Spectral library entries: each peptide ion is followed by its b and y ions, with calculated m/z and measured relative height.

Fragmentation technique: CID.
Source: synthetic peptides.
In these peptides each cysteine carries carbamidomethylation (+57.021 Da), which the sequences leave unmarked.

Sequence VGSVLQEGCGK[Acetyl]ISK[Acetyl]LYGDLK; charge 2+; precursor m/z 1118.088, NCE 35
> 375.224: I = 3 (y3)
> 432.245: I = 14 (y4)
> 456.282: I = 2 (b5)
> 584.340: I = 5 (b6)
> 595.309: I = 26 (y5)
> 708.393: I = 31 (y6)
> 713.383: I = 7 (b7)
> 733.390: I = 1 (y12(2+))
> 761.900: I = 1 (y13(2+))
> 764.395: I = 1 (b14(2+))
> 770.404: I = 3 (b8)
> 820.937: I = 2 (b15(2+))
> 826.422: I = 4 (y14(2+))
> 878.498: I = 21 (y7)
> 890.451: I = 11 (y15(2+))
> 902.469: I = 3 (b16(2+))
> 930.435: I = 7 (b9)
> 930.980: I = 5 (b17(2+))
> 946.993: I = 30 (y16(2+))
> 965.530: I = 100 (y8)
> 987.456: I = 6 (b10)
> 988.493: I = 3 (b18(2+))
> 996.527: I = 5 (y17(2+))
> 1040.043: I = 4 (y18(2+))
> 1045.035: I = 3 (b19(2+))
> 1068.554: I = 2 (y19(2+))
> 1078.614: I = 46 (y9)
> 1157.562: I = 17 (b11)
> 1248.720: I = 10 (y10)
> 1270.646: I = 42 (b12)
> 1305.741: I = 34 (y11)
> 1357.678: I = 8 (b13)
> 1465.772: I = 16 (y12)
> 1522.793: I = 69 (y13)
> 1527.784: I = 15 (b14)
> 1640.868: I = 16 (b15)
> 1651.836: I = 38 (y14)
> 1779.895: I = 16 (y15)
> 1803.931: I = 18 (b16)
> 1860.952: I = 4 (b17)
> 1892.979: I = 5 (y16)
> 1975.979: I = 14 (b18)

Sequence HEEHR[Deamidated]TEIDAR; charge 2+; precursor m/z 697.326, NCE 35
> 246.156: I = 100 (y2)
> 267.109: I = 23 (b2)
> 361.183: I = 5 (y3)
> 396.151: I = 7 (b3)
> 474.267: I = 12 (y4)
> 533.210: I = 8 (b4)
> 564.276: I = 1 (y9(2+))
> 574.752: I = 5 (b9(2+))
> 603.310: I = 10 (y5)
> 628.797: I = 18 (y10(2+))
> 690.295: I = 8 (b5)
> 704.357: I = 62 (y6)
> 791.343: I = 2 (b6)
> 861.442: I = 7 (y7)
> 920.386: I = 9 (b7)
> 998.501: I = 15 (y8)
> 1033.470: I = 5 (b8)
> 1127.544: I = 24 (y9)
> 1148.497: I = 86 (b9)
> 1219.534: I = 2 (b10)
> 1256.587: I = 1 (y10)

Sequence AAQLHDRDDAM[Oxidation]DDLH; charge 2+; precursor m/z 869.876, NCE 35
> 269.161: I = 17 (y2)
> 271.140: I = 2 (b3)
> 384.224: I = 17 (b4)
> 499.215: I = 5 (y4)
> 521.283: I = 7 (b5)
> 547.255: I = 2 (b10(2+))
> 620.772: I = 2 (b11(2+))
> 636.310: I = 29 (b6)
> 646.250: I = 10 (y5)
> 678.286: I = 17 (b12(2+))
> 717.287: I = 38 (y6)
> 734.810: I = 11 (y12(2+))
> 735.799: I = 100 (b13(2+))
> 792.411: I = 89 (b7)
> 798.839: I = 4 (y13(2+))
> 832.314: I = 24 (y7)
> 834.358: I = 6 (y14(2+))
> 907.438: I = 31 (b8)
> 947.341: I = 4 (y8)
> 1022.465: I = 67 (b9)
> 1093.502: I = 11 (b10)
> 1103.442: I = 24 (y9)
> 1218.469: I = 8 (y10)
> 1240.537: I = 7 (b11)
> 1355.564: I = 30 (b12)
> 1470.591: I = 44 (b13)
> 1583.675: I = 40 (b14)

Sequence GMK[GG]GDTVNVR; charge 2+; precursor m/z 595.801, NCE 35
> 175.119: I = 1 (y1)
> 274.187: I = 3 (y2)
> 388.230: I = 11 (y3)
> 402.189: I = 1 (b7(2+))
> 431.207: I = 45 (b3)
> 487.299: I = 6 (y4)
> 488.229: I = 6 (b4)
> 501.770: I = 100 (y8(2+))
> 567.290: I = 8 (y9(2+))
> 588.346: I = 12 (y5)
> 603.255: I = 2 (b5)
> 703.373: I = 10 (y6)
> 704.303: I = 4 (b6)
> 760.395: I = 74 (y7)
> 803.372: I = 6 (b7)
> 917.415: I = 2 (b8)
> 1002.533: I = 4 (y8)
> 1016.483: I = 4 (b9)

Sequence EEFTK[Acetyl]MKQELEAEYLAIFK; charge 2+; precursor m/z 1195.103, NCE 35
> 406.161: I = 1 (b3)
> 407.265: I = 7 (y3)
> 478.302: I = 11 (y4)
> 507.209: I = 1 (b4)
> 591.386: I = 7 (y5)
> 653.821: I = 1 (b10(2+))
> 663.353: I = 1 (y11(2+))
> 677.314: I = 9 (b5)
> 718.342: I = 2 (b11(2+))
> 727.382: I = 3 (y12(2+))
> 753.861: I = 6 (b12(2+))
> 754.450: I = 18 (y6)
> 791.430: I = 7 (y13(2+))
> 808.355: I = 8 (b6)
> 818.382: I = 10 (b13(2+))
> 856.950: I = 2 (y14(2+))
> 883.492: I = 11 (y7)
> 899.914: I = 10 (b14(2+))
> 936.450: I = 39 (b7)
> 942.003: I = 12 (y15(2+))
> 954.529: I = 23 (y8)
> 956.456: I = 12 (b15(2+))
> 991.974: I = 9 (b16(2+))
> 992.527: I = 22 (y16(2+))
> 1048.516: I = 8 (b17(2+))
> 1064.508: I = 27 (b8)
> 1066.061: I = 31 (y17(2+))
> 1083.572: I = 100 (y9)
> 1122.051: I = 8 (b18(2+))
> 1130.582: I = 12 (y18(2+))
> 1196.656: I = 1 (y10)
> 1306.635: I = 10 (b10)
> 1325.699: I = 19 (y11)
> 1435.677: I = 14 (b11)
> 1453.757: I = 27 (y12)
> 1506.714: I = 5 (b12)
> 1581.852: I = 21 (y13)
> 1635.757: I = 9 (b13)
> 1712.893: I = 16 (y14)
> 1798.820: I = 4 (b14)
> 1882.998: I = 3 (y15)
> 1911.904: I = 5 (b15)
> 1982.942: I = 5 (b16)
> 1984.046: I = 7 (y16)

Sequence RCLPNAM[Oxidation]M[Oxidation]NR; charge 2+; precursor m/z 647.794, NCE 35
> 430.223: I = 100 (b3)
> 569.744: I = 67 (y9(2+))
> 641.319: I = 67 (b5)
> 712.356: I = 33 (b6)
> 865.365: I = 33 (y7)
> 1120.470: I = 33 (b9)
> 1138.480: I = 67 (y9)

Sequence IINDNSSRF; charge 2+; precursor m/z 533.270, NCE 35
> 166.086: I = 2 (y1)
> 227.175: I = 23 (b2)
> 322.187: I = 3 (y2)
> 341.218: I = 6 (b3)
> 409.219: I = 6 (y3)
> 420.186: I = 11 (y7(2+))
> 450.730: I = 17 (b8(2+))
> 456.245: I = 6 (b4)
> 476.728: I = 8 (y8(2+))
> 496.251: I = 11 (y4)
> 570.288: I = 3 (b5)
> 610.294: I = 11 (y5)
> 657.320: I = 2 (b6)
> 725.321: I = 14 (y6)
> 839.364: I = 100 (y7)
> 900.453: I = 4 (b8)
> 952.448: I = 3 (y8)

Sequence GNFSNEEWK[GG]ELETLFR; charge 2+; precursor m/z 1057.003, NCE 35
> 319.140: I = 2 (b3)
> 322.187: I = 11 (y2)
> 406.172: I = 1 (b4)
> 435.271: I = 18 (y3)
> 520.215: I = 2 (b5)
> 536.319: I = 63 (y4)
> 603.762: I = 1 (b9(2+))
> 649.258: I = 6 (b6)
> 665.362: I = 60 (y5)
> 668.284: I = 3 (b10(2+))
> 724.826: I = 2 (b11(2+))
> 732.878: I = 2 (y10(2+))
> 778.300: I = 69 (b7)
> 789.347: I = 2 (b12(2+))
> 797.399: I = 6 (y11(2+))
> 854.420: I = 6 (y12(2+))
> 896.413: I = 1 (b14(2+))
> 897.936: I = 35 (y13(2+))
> 907.488: I = 100 (y7)
> 964.380: I = 12 (b8)
> 971.471: I = 12 (y14(2+))
> 1028.492: I = 9 (y15(2+))
> 1149.626: I = 75 (y8)
> 1206.517: I = 25 (b9)
> 1335.560: I = 77 (b10)
> 1448.644: I = 18 (b11)
> 1464.748: I = 34 (y10)
> 1577.687: I = 21 (b12)
> 1593.791: I = 15 (y11)
> 1678.734: I = 7 (b13)
> 1707.834: I = 7 (y12)
> 1791.818: I = 9 (b14)
> 1794.866: I = 4 (y13)
> 1938.887: I = 7 (b15)